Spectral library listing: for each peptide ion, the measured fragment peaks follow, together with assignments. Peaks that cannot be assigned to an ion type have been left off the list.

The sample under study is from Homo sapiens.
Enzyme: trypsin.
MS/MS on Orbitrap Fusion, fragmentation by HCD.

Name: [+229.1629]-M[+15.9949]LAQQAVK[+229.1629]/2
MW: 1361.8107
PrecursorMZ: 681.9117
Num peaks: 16
230.170 39 cleaved tag
376.275 22 y1
377.205 6 b1
426.293 6 b2-64
475.342 9 y2
497.326 8 b3-64
546.381 9 y3
625.386 9 b4-64
649.912 100 prec-64^2
674.435 8 y4
753.449 8 b5-64
802.497 5 y5
824.482 9 b6-64
873.537 9 y6
923.550 4 b7-64
986.619 5 y7
Assignment confidence: 0.99

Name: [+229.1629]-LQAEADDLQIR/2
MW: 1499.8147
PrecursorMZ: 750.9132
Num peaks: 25
158.092 15 y1-17
175.118 47 y1
230.169 100 cleaved tag
242.148 8 int(LQ)
271.175 10 y2-17
302.098 8 int(ADD)
315.258 30 a1
343.252 38 b1
416.259 6 y3
443.313 6 a2
471.312 26 b2
529.344 67 y4
542.348 14 b3
644.372 33 y5
671.389 25 b4
742.417 13 b5
830.436 13 y7
857.455 20 b6
959.482 8 y8
972.481 51 b7
1030.517 13 y9
1085.557 14 b8
1141.548 9 y10-17
1158.578 19 y10
1213.625 9 b9
Assignment confidence: 0.99

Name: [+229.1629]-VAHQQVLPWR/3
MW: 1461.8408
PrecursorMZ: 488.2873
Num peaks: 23
158.092 14 y1-17
175.118 65 y1
230.169 89 cleaved tag
256.145 11 int(PW-28)
269.170 14 b3^2
284.137 12 int(PW)
301.244 12 a1
329.236 37 b1
333.198 42 b4^2
344.171 11 y2-17
372.281 12 a2
388.715 11 b5-17^2
397.227 31 b5^2
400.275 100 b2
441.224 35 y3-17
458.249 51 y3
509.339 24 a3
537.333 56 b3
571.333 32 y4
665.392 10 b4
670.401 37 y5
781.439 14 y6-17
798.465 22 y6
Assignment confidence: 0.99

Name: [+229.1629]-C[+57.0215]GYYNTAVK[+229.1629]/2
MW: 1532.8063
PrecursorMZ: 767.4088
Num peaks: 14
230.170 100 cleaved tag
362.204 7 a1
376.275 45 y1
390.200 9 b1
447.219 7 b2
475.342 7 y2
546.375 6 y3
582.287 8 a3
610.277 14 b3
761.464 7 y5
773.343 6 b4
887.382 10 b5
988.428 9 b6
1059.467 9 b7
Assignment confidence: 0.99